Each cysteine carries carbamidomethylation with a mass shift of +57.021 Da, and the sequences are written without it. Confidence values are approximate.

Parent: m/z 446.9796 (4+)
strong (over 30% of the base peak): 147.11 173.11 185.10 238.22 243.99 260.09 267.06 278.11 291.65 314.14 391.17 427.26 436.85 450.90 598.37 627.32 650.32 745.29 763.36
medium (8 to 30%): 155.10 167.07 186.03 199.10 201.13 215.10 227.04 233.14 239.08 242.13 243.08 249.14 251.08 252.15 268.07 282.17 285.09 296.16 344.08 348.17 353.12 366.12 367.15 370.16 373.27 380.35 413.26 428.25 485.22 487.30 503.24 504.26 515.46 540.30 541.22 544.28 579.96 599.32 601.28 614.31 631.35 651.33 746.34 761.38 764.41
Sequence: HEVHFLHEESILER[Label:13C(6)15N(4)]
Probability correct: 99%
Elemental formula: C73[13C]6H119N19[15N]4O24
Monoisotopic mass: 1783.8881 Da
Error: +0.7 ppm
Explained intensity: 43%
Cleavages seen: 12 of 13
Source protein: DNA mismatch repair protein Mlh1 (MLH1, P40692)
Species: Homo sapiens
Peaks accounted for: 185.10 -> y1, 314.14 -> y2, 427.26 -> y3, 540.30 -> y4, 627.32 -> y5, 267.06 -> b2, 366.12 -> b3, 503.24 -> b4, 650.32 -> b5, 763.36 -> b6, 450.90 -> b7(2+), 515.46 -> b8(2+), 579.96 -> b9(2+), 167.07 -> y1-18, 296.16 -> y2-18, 348.17 -> b3-18, 485.22 -> b4-18, 428.25 -> y3 iso1, 651.33 -> b5 iso1, 764.41 -> b6 iso1

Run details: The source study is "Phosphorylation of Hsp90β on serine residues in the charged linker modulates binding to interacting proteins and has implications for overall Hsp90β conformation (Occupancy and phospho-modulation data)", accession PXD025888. Derived from Homo sapiens. These spectra were measured on Orbitrap Fusion. Expect fragment mass errors of up to 0.5 m/z.